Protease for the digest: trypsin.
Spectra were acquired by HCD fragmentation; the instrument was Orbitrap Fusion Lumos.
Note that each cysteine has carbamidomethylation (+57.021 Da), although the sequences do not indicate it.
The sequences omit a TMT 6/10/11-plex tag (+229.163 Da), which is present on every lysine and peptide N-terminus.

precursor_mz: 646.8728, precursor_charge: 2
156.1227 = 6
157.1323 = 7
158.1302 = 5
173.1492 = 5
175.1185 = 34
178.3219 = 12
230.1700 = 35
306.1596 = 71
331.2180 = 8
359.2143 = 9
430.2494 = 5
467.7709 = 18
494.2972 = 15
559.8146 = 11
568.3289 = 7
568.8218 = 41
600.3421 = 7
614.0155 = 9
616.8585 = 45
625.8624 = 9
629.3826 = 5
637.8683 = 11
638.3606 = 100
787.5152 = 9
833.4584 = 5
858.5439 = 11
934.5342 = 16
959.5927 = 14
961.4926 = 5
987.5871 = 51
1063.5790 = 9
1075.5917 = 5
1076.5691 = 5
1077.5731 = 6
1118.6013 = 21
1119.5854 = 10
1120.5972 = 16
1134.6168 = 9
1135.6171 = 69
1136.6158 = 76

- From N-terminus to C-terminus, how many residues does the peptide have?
  7 residues in total.

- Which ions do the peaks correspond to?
  y_1 175.1185
cleaved tag 230.1700
y_2 306.1596
a_1 331.2180
b_1 359.2143
b_2 430.2494
y_6^2 467.7709
b_5^2 494.2972
b_6^2 559.8146
int AKAE 629.3826
prec-H2O^2 637.8683
prec-NH3^2 638.3606
b_3 787.5152
b_4 858.5439
y_6 934.5342
a_5 959.5927
b_5 987.5871

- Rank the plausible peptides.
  {"EAKAEMR": "99%"}

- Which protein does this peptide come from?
  Coatomer subunit delta (ARCN1, P48444), residues 154 to 160.

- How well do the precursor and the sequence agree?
  Calculated m/z: 646.8735; error: -1.0 ppm.

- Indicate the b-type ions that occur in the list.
  b1, b2, b3, b4, b5 and b6.